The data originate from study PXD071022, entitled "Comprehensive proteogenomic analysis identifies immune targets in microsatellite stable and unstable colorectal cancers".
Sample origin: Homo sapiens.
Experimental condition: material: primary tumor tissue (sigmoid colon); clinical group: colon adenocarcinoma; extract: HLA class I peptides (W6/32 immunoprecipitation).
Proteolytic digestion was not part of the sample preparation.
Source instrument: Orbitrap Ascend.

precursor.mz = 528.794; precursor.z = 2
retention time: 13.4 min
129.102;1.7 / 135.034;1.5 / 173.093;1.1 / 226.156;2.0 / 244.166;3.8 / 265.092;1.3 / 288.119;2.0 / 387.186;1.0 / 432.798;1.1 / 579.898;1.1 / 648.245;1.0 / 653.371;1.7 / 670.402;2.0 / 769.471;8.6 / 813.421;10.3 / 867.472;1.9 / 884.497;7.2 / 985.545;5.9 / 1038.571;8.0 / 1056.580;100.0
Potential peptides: {"ATDVVRGNPK": 0.99}
Modified residues: none | Theoretical neutral mass: 1055.5724 Da | Share of listed intensity explained: 91% | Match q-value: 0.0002 | Precursor neutral mass: 1055.573 Da | Stretches of unproven order: V5-N8, P9-K10
Peak labels:
y2 +PK: 244.166
y6: 670.402
y7 +V: 769.471
y8 +D: 884.497
y9 +T: 985.545
b2 +AT: 173.093
b3 +D: 288.119
b4 +V: 387.186
b8: 813.421
y1-H2O: 129.102
y2-H2O: 226.156
y6-NH3: 653.371
y8-NH3: 867.472
precursor: 1056.580